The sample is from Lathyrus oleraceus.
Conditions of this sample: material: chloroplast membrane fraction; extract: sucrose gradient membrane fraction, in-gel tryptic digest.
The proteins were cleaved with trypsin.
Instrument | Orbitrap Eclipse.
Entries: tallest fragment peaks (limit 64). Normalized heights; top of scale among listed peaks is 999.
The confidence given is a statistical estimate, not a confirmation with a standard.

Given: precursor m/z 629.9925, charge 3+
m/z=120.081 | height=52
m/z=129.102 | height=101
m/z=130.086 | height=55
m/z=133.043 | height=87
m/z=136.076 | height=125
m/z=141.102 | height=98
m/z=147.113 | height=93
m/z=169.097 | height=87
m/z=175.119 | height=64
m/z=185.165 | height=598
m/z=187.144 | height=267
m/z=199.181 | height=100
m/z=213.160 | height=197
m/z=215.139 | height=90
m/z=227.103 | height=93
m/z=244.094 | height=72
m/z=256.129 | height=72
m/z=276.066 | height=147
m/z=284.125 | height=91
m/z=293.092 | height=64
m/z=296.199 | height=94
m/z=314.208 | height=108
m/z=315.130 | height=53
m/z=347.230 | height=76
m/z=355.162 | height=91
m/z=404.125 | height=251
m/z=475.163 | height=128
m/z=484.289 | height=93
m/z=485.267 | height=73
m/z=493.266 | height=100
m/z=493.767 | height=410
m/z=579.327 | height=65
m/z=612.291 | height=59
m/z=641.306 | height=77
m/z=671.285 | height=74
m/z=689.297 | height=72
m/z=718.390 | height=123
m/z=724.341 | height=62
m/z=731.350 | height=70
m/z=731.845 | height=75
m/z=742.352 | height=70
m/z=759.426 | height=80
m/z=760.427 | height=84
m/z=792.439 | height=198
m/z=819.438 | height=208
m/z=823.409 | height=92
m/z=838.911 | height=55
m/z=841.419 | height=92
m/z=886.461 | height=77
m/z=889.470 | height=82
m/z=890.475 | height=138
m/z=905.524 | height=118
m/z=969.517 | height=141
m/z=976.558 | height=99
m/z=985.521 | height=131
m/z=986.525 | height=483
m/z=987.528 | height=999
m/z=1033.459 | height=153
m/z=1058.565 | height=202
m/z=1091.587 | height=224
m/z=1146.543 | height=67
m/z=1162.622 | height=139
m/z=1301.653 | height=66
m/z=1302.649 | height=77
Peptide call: LVTLC[+57.0215]DQAPATSFHTVK (prob. 99%)
Modifications: carbamidomethylation on C5; Mass error: -0.2 ppm; Explained intensity: 47%; Bond coverage: 12 of 16; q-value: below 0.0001; From protein: Protein kinase domain-containing protein (KIW84_041996, A0A9D4XA35); Position in protein: 104-120; Taxon: Pisum sativum; Precursor neutral mass: 1886.956 Da
Peak annotations:
| m/z | ion |
|---|---|
| 120.08 | imm F |
| 129.10 | y1-H2O |
| 130.09 | y1-NH3 |
| 133.04 | imm C(cam) |
| 147.11 | y1 |
| 185.17 | a2 |
| 213.16 | b2 |
| 296.20 | b3-H2O |
| 314.21 | b3 |
| 315.13 | int. DQA |
| 347.23 | y3 |
| 404.13 | int. C[+57.0215]DQ |
| 475.16 | int. C[+57.0215]DQA |
| 484.29 | y4 |
| 485.27 | y9-H2O++ |
| 641.31 | int. PATSFH |
| 718.39 | y6 |
| 731.35 | y13++ |
| 819.44 | y7 |
| 890.48 | y8 |
| 969.52 | y9-H2O |
| 987.53 | y9 |
| 1058.57 | y10 |
| 1301.65 | y12 |
| 1302.65 | y12 iso1 |